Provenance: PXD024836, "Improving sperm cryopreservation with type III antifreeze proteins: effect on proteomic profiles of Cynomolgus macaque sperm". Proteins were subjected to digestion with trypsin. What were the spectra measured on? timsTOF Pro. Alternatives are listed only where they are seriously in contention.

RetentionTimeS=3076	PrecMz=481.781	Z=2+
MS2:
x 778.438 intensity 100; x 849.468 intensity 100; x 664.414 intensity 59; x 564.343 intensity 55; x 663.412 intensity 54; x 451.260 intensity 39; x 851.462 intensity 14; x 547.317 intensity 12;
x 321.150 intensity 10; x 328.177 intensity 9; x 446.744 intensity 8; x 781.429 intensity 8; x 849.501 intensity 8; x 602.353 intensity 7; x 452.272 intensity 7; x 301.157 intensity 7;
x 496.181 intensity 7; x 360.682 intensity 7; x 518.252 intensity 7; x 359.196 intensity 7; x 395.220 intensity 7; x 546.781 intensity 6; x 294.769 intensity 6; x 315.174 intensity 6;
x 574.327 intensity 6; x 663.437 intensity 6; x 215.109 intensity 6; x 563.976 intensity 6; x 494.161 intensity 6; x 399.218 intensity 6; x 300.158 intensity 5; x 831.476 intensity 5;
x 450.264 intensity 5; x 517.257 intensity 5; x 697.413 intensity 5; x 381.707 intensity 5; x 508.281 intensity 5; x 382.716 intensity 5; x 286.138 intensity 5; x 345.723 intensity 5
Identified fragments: ADV internal (286.138) | b3 (300.158) | y2-NH3 (321.150) | b4 (399.218) | y3 (451.260) | y4-NH3 (547.317) | y4 (564.343) | y5 (663.412) | y6 (778.438) | y7-H2O (831.476) | y7 (849.468)
Match: IADVLLYR (prob. 99%)
Chemical formula: C45H75N11O12; Calculated monoisotopic mass: 961.5597 Da; Explained intensity: 62%; Bond coverage: 5 of 7; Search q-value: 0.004; Neutral mass: 961.547 Da; Peptide ends: one end was not made by the enzyme; Stretches of unproven order: L6-R8